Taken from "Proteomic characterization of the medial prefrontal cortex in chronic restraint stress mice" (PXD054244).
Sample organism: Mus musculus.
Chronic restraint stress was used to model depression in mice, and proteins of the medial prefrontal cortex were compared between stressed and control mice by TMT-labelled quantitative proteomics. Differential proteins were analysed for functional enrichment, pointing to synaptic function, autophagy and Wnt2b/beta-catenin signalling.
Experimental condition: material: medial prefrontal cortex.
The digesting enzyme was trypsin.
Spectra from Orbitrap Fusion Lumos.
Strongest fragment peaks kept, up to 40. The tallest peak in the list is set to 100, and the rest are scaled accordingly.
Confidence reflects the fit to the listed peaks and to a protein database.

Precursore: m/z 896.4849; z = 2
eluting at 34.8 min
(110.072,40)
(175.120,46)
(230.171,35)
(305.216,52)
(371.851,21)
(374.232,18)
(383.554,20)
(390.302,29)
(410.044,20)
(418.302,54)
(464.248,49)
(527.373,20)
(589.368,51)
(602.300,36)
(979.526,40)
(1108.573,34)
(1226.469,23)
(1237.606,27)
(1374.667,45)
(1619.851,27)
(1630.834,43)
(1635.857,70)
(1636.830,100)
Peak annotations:
y1: 175.120
y5: 589.368
y8: 979.526
y9: 1108.573
y10: 1237.606
y11: 1374.667
b1: 418.302
b7(2+): 602.300
a1: 390.302
a2: 527.373
H immonium: 110.072
intact tag: 305.216
Top hit: [+304.2071]-LHEENFEVTTLR - 99%
Elemental formula: C73[13C]7H127N19[15N]2O25 | Matched intensity: 53% | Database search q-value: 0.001 | Source protein: CCA tRNA nucleotidyltransferase 1, mitochondrial (Trnt1, Q8K1J6) | Position in protein: 115-126 | Protein's organism: Mus musculus | Precursor neutral mass: 1790.955 Da